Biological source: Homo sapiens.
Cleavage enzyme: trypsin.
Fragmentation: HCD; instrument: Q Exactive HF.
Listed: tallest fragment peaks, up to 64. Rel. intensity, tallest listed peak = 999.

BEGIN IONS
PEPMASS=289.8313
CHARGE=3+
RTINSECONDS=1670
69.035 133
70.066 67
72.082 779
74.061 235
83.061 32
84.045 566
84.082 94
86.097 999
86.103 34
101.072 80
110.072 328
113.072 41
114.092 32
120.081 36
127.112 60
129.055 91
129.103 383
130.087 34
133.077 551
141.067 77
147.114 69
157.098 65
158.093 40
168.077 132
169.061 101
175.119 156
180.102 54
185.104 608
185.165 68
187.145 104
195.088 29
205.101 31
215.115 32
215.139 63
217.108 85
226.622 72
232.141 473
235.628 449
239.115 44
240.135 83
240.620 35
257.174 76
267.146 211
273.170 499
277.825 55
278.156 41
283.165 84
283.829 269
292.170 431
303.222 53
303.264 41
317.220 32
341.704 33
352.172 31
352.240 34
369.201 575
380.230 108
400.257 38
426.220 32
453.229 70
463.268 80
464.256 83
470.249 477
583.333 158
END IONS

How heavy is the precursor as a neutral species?
(m/z − 1.00728) × 3 = 866.472 Da.

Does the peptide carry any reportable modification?
No modifications to list.

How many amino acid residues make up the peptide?
Number of residues: 8.

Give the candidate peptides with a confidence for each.
  QGVLTHGR - 99%

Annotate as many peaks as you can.
72.082 -> immonium V | 74.061 -> immonium T | 84.045 -> immonium Q-NH3 | 86.097 -> immonium L/I | 101.072 -> a1 | 110.072 -> immonium H | 129.103 -> GV-CO internal | 157.098 -> GV internal | 158.093 -> a2 | 168.077 -> b2-H2O | 169.061 -> b2-NH3 | 175.119 -> y1 | 185.104 -> y3^2+ | 187.145 -> LT-CO internal | 195.088 -> HG internal | 215.115 -> y2-NH3 | 215.139 -> LT internal | 226.622 -> y4-H2O^2+ | 232.141 -> y2 | 235.628 -> y4^2+ | 239.115 -> TH internal | 267.146 -> b3-H2O | 283.165 -> y5-H2O^2+ | 283.829 -> p-H2O^3+ | 292.170 -> y5^2+ | 341.704 -> y6^2+ | 352.172 -> y3-NH3 | 369.201 -> y3 | 380.230 -> b4-H2O | 470.249 -> y4 | 583.333 -> y5

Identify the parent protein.
Small ribosomal subunit protein eS6 (RPS6, P62753), residues 65 to 72.

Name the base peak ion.
The ion immonium L/I accounts for m/z 86.097: the immonium ion of leucine or isoleucine.